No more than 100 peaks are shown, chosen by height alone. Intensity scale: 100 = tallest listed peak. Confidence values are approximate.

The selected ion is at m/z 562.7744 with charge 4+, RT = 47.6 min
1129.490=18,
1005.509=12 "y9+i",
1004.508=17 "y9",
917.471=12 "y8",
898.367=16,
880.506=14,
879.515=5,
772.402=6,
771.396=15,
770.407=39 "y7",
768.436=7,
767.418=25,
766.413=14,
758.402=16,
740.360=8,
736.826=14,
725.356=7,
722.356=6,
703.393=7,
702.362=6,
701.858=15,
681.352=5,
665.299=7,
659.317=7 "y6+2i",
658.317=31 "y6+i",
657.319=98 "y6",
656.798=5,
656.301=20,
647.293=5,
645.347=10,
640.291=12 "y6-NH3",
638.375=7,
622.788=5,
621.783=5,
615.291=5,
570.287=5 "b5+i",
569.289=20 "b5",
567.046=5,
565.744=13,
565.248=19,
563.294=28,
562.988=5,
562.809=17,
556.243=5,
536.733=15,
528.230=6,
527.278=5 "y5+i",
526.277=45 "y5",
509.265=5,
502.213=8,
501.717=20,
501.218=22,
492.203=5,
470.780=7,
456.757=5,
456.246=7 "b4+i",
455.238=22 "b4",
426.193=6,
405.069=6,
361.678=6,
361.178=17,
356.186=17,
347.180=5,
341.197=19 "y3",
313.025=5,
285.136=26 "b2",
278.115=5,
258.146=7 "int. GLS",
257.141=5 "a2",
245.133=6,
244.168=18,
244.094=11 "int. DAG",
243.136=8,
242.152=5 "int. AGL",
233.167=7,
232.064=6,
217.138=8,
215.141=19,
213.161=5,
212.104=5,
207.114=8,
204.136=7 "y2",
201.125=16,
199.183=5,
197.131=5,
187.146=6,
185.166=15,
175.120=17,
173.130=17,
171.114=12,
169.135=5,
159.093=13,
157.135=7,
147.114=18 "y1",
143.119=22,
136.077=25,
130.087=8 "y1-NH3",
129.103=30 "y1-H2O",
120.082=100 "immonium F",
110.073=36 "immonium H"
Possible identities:
1. HFIGNTSMDAGLSFIMANHGK | almost certain
Modifications: none; Calculated mass: 2247.0565 Da; Cleavages seen: 11 of 20; Protein match: tRNA (guanine(10)-N(2))-methyltransferase TRMT11 (TRMT11, Q7Z4G4); Protein's organism: Homo sapiens; Neutral mass: 2247.068 Da

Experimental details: The sample was sourced from Homo sapiens. The peptides come from proteins digested with trypsin. Fragmentation type: HCD.